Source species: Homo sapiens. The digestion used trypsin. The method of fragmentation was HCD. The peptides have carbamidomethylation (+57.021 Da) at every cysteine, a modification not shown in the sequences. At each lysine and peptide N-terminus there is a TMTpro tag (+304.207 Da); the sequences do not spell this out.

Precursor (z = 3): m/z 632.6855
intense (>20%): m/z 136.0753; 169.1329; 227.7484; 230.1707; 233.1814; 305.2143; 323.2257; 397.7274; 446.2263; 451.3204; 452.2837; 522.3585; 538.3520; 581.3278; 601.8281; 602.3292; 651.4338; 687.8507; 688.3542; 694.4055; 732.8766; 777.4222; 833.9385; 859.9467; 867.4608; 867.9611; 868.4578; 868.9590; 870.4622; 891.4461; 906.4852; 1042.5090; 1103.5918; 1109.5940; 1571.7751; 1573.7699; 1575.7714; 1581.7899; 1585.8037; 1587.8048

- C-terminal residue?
  Lysine, i.e. K.

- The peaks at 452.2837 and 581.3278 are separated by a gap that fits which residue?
  Observed 129.0441, residue mass 129.0426, matched to glutamate (E).

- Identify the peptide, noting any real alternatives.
  FEGRPVPDGDAK
Certainty: firm
Also possible: none close

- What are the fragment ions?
  - 451.3204: y(1) +K
- 522.3585: y(2) +A
- 694.4055: y(4) +GD
- 906.4852: y(6) +PD
- 452.2837: b(1) +F
- 581.3278: b(2) +E
- 397.7274: b(4)++ +GR
- 601.8281: b(8)++
- 687.8507: b(10)++ +GD
- 777.4222: b(4)-NH3
- 305.2143: tag ion
- 602.3292: b(8)++ iso1
- 688.3542: b(10)++ iso1